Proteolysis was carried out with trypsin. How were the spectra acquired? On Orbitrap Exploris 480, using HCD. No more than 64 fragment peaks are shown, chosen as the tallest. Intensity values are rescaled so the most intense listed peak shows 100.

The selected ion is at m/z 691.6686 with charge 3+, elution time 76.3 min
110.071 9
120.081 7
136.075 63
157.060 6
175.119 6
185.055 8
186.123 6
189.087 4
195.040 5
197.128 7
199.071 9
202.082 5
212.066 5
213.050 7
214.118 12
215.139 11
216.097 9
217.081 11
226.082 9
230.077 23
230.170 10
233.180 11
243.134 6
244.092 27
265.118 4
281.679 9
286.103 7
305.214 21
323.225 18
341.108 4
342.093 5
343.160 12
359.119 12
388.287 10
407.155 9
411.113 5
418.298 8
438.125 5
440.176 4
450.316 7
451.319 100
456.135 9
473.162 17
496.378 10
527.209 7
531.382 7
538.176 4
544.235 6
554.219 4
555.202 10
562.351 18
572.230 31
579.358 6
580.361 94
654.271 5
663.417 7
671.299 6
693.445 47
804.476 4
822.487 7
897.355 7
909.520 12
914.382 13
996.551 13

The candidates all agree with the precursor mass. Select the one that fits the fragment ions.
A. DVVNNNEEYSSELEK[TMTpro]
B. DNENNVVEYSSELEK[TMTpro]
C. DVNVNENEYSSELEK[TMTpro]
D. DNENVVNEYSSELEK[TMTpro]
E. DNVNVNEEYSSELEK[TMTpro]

Chosen: D (DNENVVNEYSSELEK[TMTpro]).

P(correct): 0.99
What each peak is: [(136.075, "imm(Y)"), (186.123, "NV-CO internal"), (189.087, "SE-CO internal"), (199.071, "SE-H2O internal"), (202.082, "a2"), (212.066, "b2-H2O"), (213.050, "b2-NH3"), (214.118, "NV internal"), (215.139, "EL-CO internal"), (216.097, "NE-CO internal"), (217.081, "SE internal"), (226.082, "NE-H2O internal"), (230.077, "b2"), (243.134, "EL internal"), (244.092, "NE internal"), (281.679, "y2-H2O^2"), (305.214, "cleaved tag"), (341.108, "b3-H2O"), (342.093, "b3-NH3"), (343.160, "ENV internal"), (359.119, "b3"), (407.155, "NEY internal"), (451.319, "y1"), (456.135, "b4-NH3"), (473.162, "b4"), (544.235, "a5"), (554.219, "b5-H2O"), (555.202, "b5-NH3"), (562.351, "y2-H2O"), (572.230, "b5"), (580.361, "y2"), (654.271, "b6-NH3"), (671.299, "b6"), (693.445, "y3"), (804.476, "y4-H2O"), (822.487, "y4"), (897.355, "b8-NH3"), (909.520, "y5"), (914.382, "b8"), (996.551, "y6")]